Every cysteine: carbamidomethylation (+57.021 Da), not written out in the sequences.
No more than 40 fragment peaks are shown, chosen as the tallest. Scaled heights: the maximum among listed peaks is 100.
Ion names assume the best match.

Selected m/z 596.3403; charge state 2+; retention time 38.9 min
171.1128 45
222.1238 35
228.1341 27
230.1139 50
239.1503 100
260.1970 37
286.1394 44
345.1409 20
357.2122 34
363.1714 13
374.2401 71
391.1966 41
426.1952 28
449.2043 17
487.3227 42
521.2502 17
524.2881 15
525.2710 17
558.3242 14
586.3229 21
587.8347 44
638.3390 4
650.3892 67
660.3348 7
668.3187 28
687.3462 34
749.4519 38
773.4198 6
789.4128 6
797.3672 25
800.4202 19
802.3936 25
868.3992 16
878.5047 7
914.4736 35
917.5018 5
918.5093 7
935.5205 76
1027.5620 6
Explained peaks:
y(2)	260.1970
y(3)	374.2401
y(4)	487.3227
y(5)	650.3892
y(6)	749.4519
y(7)	878.5047
y(8)	935.5205
y(3)-NH3	357.2122
y(8)-H2O	917.5018
b(2)-H2O	239.1503
b(4)-NH3	426.1952
b(5)-H2O	524.2881
b(5)-NH3	525.2710
b(6)-H2O	687.3462
b(7)-H2O	800.4202
b(8)-H2O	914.4736
b(9)-H2O	1027.5620
precursor-NH3²⁺	587.8347
internal IN	228.1341
internal GEV	286.1394
internal YIN	391.1966
internal GEVY	449.2043
Hits:
#1 QKGEVYINLK	confident, 99%
Share of listed intensity explained: 70%
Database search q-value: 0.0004
Source protein: Complement C3 (LOC106569365, A0A1S3LZ12)
Protein's organism: Salmo salar
Stretches of unproven order: Q1-K2, L9-K10

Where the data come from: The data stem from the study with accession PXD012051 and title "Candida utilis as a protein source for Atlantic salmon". The sample was prepared from Salmo salar. Conditions of this sample: material: blood plasma. The proteins had been digested by trypsin. Recorded on Q Exactive.